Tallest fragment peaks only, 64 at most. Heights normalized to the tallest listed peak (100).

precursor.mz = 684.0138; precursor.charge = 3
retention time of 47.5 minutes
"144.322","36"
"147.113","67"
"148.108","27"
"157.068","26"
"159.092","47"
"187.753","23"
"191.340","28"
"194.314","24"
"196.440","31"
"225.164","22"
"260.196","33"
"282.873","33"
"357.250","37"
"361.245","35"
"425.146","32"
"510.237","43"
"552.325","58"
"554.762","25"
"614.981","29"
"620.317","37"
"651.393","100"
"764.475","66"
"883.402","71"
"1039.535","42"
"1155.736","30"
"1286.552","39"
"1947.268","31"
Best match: QGRPIVIC(+57.02)DKDDYETIK
Certainty: confident
Protein match: glutamine--fructose-6-phosphate transaminase (isomerizing) (GFPT1, A0A671UHW3)
Protein positions: 604-620
Organism: Sparus aurata
Stretches of unproven order: Q1-I5, C8-D9, D11-E14
Explained peaks:
m/z 147.113: y1
m/z 260.196: y2
m/z 361.245: y3
m/z 552.325: b5
m/z 554.762: y9-H2O++
m/z 651.393: b6
m/z 764.475: b7
m/z 883.402: y7
m/z 1039.535: b9
m/z 1286.552: y10

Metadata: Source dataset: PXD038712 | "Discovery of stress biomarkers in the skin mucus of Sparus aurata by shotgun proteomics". Sampled organism(s): Sparus aurata. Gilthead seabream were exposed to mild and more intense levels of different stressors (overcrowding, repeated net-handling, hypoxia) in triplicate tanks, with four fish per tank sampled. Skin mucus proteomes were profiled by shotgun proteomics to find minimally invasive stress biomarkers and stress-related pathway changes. The digestion used trypsin. The mass spectrometer used for acquisition was Q Exactive.